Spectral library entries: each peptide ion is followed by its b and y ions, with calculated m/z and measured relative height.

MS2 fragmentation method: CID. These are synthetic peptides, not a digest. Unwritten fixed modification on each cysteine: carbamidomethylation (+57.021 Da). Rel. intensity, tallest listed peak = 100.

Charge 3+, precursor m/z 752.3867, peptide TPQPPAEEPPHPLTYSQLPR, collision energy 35
-----
257.161 : 0.1% "y4 2+"
272.172 : 0.9% "y2"
327.166 : 2.6% "b3"
382.208 : 0.5% "y6 2+"
385.256 : 0.9% "y3"
424.219 : 0.9% "b4"
489.274 : 0.4% "y8 2+"
513.314 : 1.3% "y4"
521.272 : 0.7% "b5"
537.801 : 9.5% "y9 2+"
591.283 : 8.0% "b11 2+"
592.309 : 2.4% "b6"
600.346 : 2.8% "y5"
606.330 : 8.0% "y10 2+"
654.857 : 2.6% "y11 2+"
696.351 : 2.9% "b13 2+"
703.383 : 49.5% "y12 2+"
721.352 : 5.5% "b7"
746.875 : 0.1% "b14 2+"
763.410 : 2.6% "y6"
767.904 : 7.2% "y13 2+"
828.407 : 1.3% "b15 2+"
832.426 : 5.1% "y14 2+"
850.394 : 12.0% "b8"
864.457 : 5.6% "y7"
867.944 : 2.5% "y15 2+"
871.923 : 0.8% "b16 2+"
916.471 : 26.2% "y16 2+"
935.952 : 0.6% "b17 2+"
947.447 : 0.8% "b9"
964.997 : 100.0% "y17 2+"
977.541 : 2.0% "y8"
992.494 : 1.7% "b18 2+"
1029.026 : 3.1% "y18 2+"
1041.021 : 0.7% "b19 2+"
1044.500 : 1.4% "b10"
1074.594 : 15.4% "y9"
1077.553 : 0.8% "y19 2+"
1181.559 : 3.4% "b11"
1211.653 : 0.3% "y10"
1278.611 : 0.3% "b12"
1308.706 : 0.8% "y11"
1405.759 : 1.9% "y12"
1534.801 : 0.2% "y13"
1663.844 : 0.1% "y14"
1734.881 : 0.1% "y15"
-----

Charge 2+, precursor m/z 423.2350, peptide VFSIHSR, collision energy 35
-----
175.119 : 1.7% "y1"
247.144 : 25.8% "b2"
256.651 : 0.8% "y4 2+"
262.151 : 9.2% "y2"
292.663 : 0.1% "b5 2+"
300.167 : 29.3% "y5 2+"
334.176 : 8.1% "b3"
336.179 : 1.2% "b6 2+"
373.701 : 29.9% "y6 2+"
399.210 : 24.2% "y3"
447.260 : 0.7% "b4"
512.294 : 10.4% "y4"
584.319 : 5.7% "b5"
599.326 : 100.0% "y5"
671.351 : 2.0% "b6"
746.394 : 5.9% "y6"
-----

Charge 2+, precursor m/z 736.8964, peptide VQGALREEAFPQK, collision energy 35
-----
228.134 : 0.9% "b2"
275.171 : 1.2% "y2"
285.156 : 1.5% "b3"
313.193 : 0.2% "b6 2+"
356.193 : 1.0% "b4"
360.190 : 0.1% "y6 2+"
372.224 : 36.9% "y3"
424.711 : 0.1% "y7 2+"
442.235 : 0.2% "b8 2+"
469.277 : 0.5% "b5"
477.754 : 1.2% "b9 2+"
519.293 : 7.1% "y4"
551.288 : 1.3% "b10 2+"
559.304 : 0.8% "y9 2+"
590.330 : 10.6% "y5"
594.822 : 0.8% "y10 2+"
599.814 : 0.6% "b11 2+"
623.333 : 6.1% "y11 2+"
625.378 : 2.4% "b6"
663.844 : 2.0% "b12 2+"
687.362 : 4.8% "y12 2+"
719.372 : 16.3% "y6"
754.421 : 2.9% "b7"
848.415 : 1.7% "y7"
883.463 : 17.1% "b8"
954.500 : 15.2% "b9"
1004.516 : 2.3% "y8"
1101.569 : 100.0% "b10"
1117.600 : 2.1% "y9"
1188.637 : 0.5% "y10"
1198.621 : 1.1% "b11"
1245.659 : 5.8% "y11"
1326.680 : 8.5% "b12"
1373.717 : 0.1% "y12"
-----

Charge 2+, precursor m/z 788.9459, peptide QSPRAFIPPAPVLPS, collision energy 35
-----
313.151 : 0.3% "b3"
316.187 : 3.7% "y3"
415.255 : 0.3% "y4"
449.251 : 0.3% "b8 2+"
469.252 : 1.2% "b4"
512.308 : 17.0% "y5"
533.296 : 1.8% "b10 2+"
540.289 : 0.7% "b5"
581.822 : 3.1% "b11 2+"
583.345 : 1.4% "y6"
631.356 : 26.7% "b12 2+"
632.874 : 1.3% "y12 2+"
680.398 : 6.8% "y7"
681.401 : 14.2% "y13 2+"
687.898 : 68.1% "b13 2+"
724.917 : 1.8% "y14 2+"
736.425 : 16.6% "b14 2+"
777.451 : 75.8% "y8"
800.441 : 100.0% "b7"
890.535 : 2.3% "y9"
897.494 : 2.3% "b8"
994.547 : 0.3% "b9"
1037.603 : 0.4% "y10"
1065.584 : 37.1% "b10"
1108.640 : 1.1% "y11"
1261.705 : 6.4% "b12"
1264.741 : 0.2% "y12"
1361.794 : 1.2% "y13"
1374.789 : 30.1% "b13"
1471.842 : 0.1% "b14"
-----

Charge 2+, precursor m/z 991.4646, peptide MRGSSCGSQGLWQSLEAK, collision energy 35
-----
288.149 : 4.9% "b2"
345.170 : 0.5% "b3"
347.193 : 3.6% "y3"
432.202 : 1.8% "b4"
460.277 : 21.2% "y4"
476.192 : 2.4% "b9 2+"
504.703 : 4.5% "b10 2+"
516.280 : 3.3% "y9 2+"
519.234 : 1.0% "b5"
547.309 : 33.6% "y5"
561.245 : 4.1% "b11 2+"
580.309 : 0.9% "y10 2+"
623.825 : 4.8% "y11 2+"
654.285 : 8.2% "b12 2+"
675.367 : 12.9% "y6"
679.265 : 15.7% "b6"
718.314 : 14.7% "b13 2+"
732.351 : 9.7% "y13 2+"
736.286 : 9.8% "b7"
761.830 : 8.7% "b14 2+"
818.372 : 2.7% "b15 2+"
819.383 : 9.7% "y15 2+"
823.319 : 20.3% "b8"
847.894 : 5.2% "y16 2+"
882.893 : 22.3% "b16 2+"
918.412 : 41.3% "b17 2+"
925.944 : 11.0% "y17 2+"
951.377 : 49.0% "b9"
974.531 : 100.0% "y8"
1008.399 : 9.8% "b10"
1031.552 : 26.5% "y9"
1121.483 : 79.9% "b11"
1159.611 : 7.0% "y10"
1246.643 : 10.2% "y11"
1303.664 : 10.8% "y12"
1307.562 : 59.3% "b12"
1435.620 : 40.2% "b13"
1463.695 : 8.1% "y13"
1522.653 : 14.2% "b14"
1635.737 : 34.0% "b15"
1637.759 : 6.6% "y15"
1694.780 : 8.0% "y16"
1764.779 : 46.9% "b16"
1835.816 : 11.7% "b17"
-----

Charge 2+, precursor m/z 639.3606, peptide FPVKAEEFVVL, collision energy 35
-----
231.170 : 15.4% "y2"
245.128 : 1.2% "b2"
272.168 : 0.1% "b5 2+"
330.239 : 2.0% "y3"
336.689 : 0.2% "b6 2+"
344.197 : 4.4% "b3"
401.211 : 0.8% "b7 2+"
472.292 : 6.9% "b4"
474.745 : 7.1% "b8 2+"
477.307 : 2.6% "y4"
517.300 : 1.3% "y9 2+"
524.279 : 85.4% "b9 2+"
543.329 : 2.9% "b5"
565.826 : 4.0% "y10 2+"
573.813 : 100.0% "b10 2+"
606.350 : 1.2% "y5"
672.372 : 6.2% "b6"
735.392 : 0.6% "y6"
801.414 : 6.3% "b7"
806.429 : 0.4% "y7"
934.524 : 1.5% "y8"
948.483 : 10.0% "b8"
1033.593 : 1.7% "y9"
1047.551 : 66.3% "b9"
1130.646 : 0.2% "y10"
1146.619 : 3.7% "b10"
-----

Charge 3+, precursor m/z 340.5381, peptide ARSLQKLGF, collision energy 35
-----
114.576 : 0.1% "b2 2+"
166.086 : 20.2% "y1"
214.634 : 13.8% "b4 2+"
223.108 : 15.5% "y2"
228.146 : 10.8% "b2"
232.647 : 0.8% "y4 2+"
278.664 : 68.5% "b5 2+"
296.676 : 27.5% "y5 2+"
315.178 : 23.2% "b3"
336.192 : 0.3% "y3"
353.218 : 3.3% "y6 2+"
396.734 : 8.7% "y7 2+"
399.253 : 11.3% "b7 2+"
427.764 : 88.8% "b8 2+"
428.262 : 88.8% "b4"
464.287 : 100.0% "y4"
474.785 : 6.4% "y8 2+"
556.320 : 11.6% "b5"
592.345 : 75.9% "y5"
684.415 : 0.2% "b6"
705.429 : 0.1% "y6"
-----

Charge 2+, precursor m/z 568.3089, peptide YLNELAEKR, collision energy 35
-----
175.119 : 8.4% "y1"
252.150 : 0.5% "y4 2+"
277.155 : 16.3% "b2"
303.214 : 58.7% "y2"
308.692 : 0.9% "y5 2+"
373.214 : 1.9% "y6 2+"
391.198 : 9.6% "b3"
430.235 : 82.1% "y7 2+"
432.257 : 16.3% "y3"
481.253 : 0.3% "b8 2+"
486.777 : 25.1% "y8 2+"
503.294 : 57.4% "y4"
520.240 : 16.5% "b4"
616.378 : 58.0% "y5"
633.324 : 6.9% "b5"
704.361 : 5.1% "b6"
745.420 : 33.1% "y6"
833.404 : 13.7% "b7"
859.463 : 100.0% "y7"
961.499 : 1.9% "b8"
972.547 : 3.0% "y8"
-----